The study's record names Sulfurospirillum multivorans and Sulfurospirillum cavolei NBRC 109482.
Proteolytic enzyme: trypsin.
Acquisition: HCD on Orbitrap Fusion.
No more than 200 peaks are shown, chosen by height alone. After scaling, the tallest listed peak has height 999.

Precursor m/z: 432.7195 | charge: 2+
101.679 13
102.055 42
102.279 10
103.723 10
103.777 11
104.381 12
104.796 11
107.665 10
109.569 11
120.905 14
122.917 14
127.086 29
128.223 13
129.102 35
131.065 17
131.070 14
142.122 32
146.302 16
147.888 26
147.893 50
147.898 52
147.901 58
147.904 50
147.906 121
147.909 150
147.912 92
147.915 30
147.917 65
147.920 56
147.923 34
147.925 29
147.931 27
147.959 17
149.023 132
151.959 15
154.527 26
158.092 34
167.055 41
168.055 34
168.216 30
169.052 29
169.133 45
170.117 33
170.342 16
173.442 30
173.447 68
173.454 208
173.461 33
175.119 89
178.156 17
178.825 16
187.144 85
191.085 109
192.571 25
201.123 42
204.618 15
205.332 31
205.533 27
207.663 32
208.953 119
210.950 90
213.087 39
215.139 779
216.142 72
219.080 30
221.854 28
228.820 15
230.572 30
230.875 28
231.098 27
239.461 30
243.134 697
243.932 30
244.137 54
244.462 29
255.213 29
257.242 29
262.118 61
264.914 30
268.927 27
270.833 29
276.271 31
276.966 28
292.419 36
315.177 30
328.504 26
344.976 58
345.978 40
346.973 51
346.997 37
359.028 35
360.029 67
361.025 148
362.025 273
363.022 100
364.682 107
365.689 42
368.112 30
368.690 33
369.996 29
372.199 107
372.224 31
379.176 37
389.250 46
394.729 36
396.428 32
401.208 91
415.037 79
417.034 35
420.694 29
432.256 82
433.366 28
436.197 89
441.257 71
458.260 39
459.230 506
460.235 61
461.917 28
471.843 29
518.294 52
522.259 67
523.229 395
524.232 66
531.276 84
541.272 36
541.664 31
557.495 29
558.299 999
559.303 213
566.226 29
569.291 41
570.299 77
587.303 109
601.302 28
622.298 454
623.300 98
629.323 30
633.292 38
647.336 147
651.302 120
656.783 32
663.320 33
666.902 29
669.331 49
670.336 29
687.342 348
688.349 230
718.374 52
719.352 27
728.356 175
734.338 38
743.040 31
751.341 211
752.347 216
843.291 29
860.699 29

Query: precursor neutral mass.
863.424 Da = 2 × (m/z − 1.00728).

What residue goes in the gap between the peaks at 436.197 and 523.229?
Observed difference: 87.032. Matching residue: serine (S). Residue mass: 87.032.

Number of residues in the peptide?
A total of 8 residues.

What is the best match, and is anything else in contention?
IEVSGGM(+15.99)R (90%)

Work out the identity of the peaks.
y1 at 175.119, y3 at 379.176, y4 at 436.197, y5 at 523.229, y5 2+ at 262.118, y6 at 622.298, y7 at 751.341, b2 at 243.134, y1-NH3 at 158.092, y3-CH4SO at 315.177, y4-CH4SO at 372.199, y5-CH4SO at 459.230, y6-CH4SO at 558.299, y7-CH4SO at 687.342, a2 at 215.139, E immonium at 102.055, a2 isotope at 216.142, b2 isotope at 244.137, y5-CH4SO isotope at 460.235, y5 isotope at 524.232, y6-CH4SO isotope at 559.303, y6 isotope at 623.300, y7-CH4SO isotope at 688.349

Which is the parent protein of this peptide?
3-oxoacyl-[acyl-carrier-protein] reductase FabG (SMUL_0363, A0AA86AJ33, Sulfurospirillum multivorans), residues 242 to 249.

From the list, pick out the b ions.
b2.